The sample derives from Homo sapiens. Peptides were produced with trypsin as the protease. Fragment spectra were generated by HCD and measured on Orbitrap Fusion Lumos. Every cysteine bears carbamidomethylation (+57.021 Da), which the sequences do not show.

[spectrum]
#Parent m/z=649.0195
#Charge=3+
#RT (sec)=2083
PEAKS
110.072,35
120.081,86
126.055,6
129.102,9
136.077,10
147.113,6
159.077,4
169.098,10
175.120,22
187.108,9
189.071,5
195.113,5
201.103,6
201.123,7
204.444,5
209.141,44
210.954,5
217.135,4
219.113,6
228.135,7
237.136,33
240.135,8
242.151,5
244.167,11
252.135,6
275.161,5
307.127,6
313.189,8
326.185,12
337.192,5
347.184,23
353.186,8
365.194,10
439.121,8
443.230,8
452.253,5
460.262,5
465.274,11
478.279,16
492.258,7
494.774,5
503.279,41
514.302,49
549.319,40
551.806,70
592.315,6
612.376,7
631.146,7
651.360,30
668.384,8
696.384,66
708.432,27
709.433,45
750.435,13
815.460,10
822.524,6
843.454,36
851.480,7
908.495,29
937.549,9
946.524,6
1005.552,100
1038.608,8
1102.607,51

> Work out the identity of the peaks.
110.072 imm H; 120.081 imm F; 159.077 internal GT; 175.120 y1; 195.113 internal PP; 201.123 internal TV; 209.141 a2; 219.113 internal AF; 228.135 internal VQ; 237.136 b2; 242.151 internal QL; 252.135 internal PPG; 275.161 b5++; 313.189 internal QLA; 326.185 y5++; 347.184 b3-H2O; 353.186 internal PPGT; 365.194 b3; 452.253 internal PPGTV; 460.262 b4-H2O; 478.279 b4; 492.258 internal PGTVH; 494.774 y9-NH3++; 503.279 y9++; 514.302 y4; 549.319 b5; 551.806 y10++; 651.360 y5; 696.384 b6; 750.435 y6; 815.460 a7; 843.454 b7; 851.480 y7; 908.495 y8; 1005.552 y9; 1102.607 y10

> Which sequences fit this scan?
HVQLAFFPPGTVHPLER (prob. 0.99)